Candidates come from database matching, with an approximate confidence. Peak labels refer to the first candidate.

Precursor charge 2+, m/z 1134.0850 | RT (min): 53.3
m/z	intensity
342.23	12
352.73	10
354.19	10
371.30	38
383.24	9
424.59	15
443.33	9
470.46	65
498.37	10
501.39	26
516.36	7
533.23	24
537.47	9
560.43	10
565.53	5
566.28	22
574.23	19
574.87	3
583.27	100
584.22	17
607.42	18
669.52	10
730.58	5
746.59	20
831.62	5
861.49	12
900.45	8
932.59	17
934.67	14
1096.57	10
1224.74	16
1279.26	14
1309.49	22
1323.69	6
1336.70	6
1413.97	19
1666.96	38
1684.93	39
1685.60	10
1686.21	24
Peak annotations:
501.39  y4
730.58  y6 +QT
932.59  y8 +SD
1224.74  y10 +EY
1323.69  y11 +V
1684.93  y14 +PTY
342.23  b3 +IVE
470.46  b4 +Q
583.27  b5 +I
565.53  b5-H2O
566.28  b5-NH3
584.22  b5 isotope
Peptide call: IVEQIPTYVEYSDQTNVLR
Match probability: 90%
Modified residues: none
Molecular formula: C101H159N25O34
Precursor mass error: +3.2 ppm
Bond coverage: 8 of 18
Taxon: Mus musculus
Precursor neutral mass: 2266.155 Da
Residues whose order the peaks leave open: I1-E3, P6-Y8, E10-Y11, S12-D13, Q14-T15, N16-R19

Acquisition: Sampled organism(s): Mus musculus. The digestion used trypsin. Setup: LTQ Orbitrap Elite, CID. Fragment masses are of low resolution, good to about 0.5 m/z.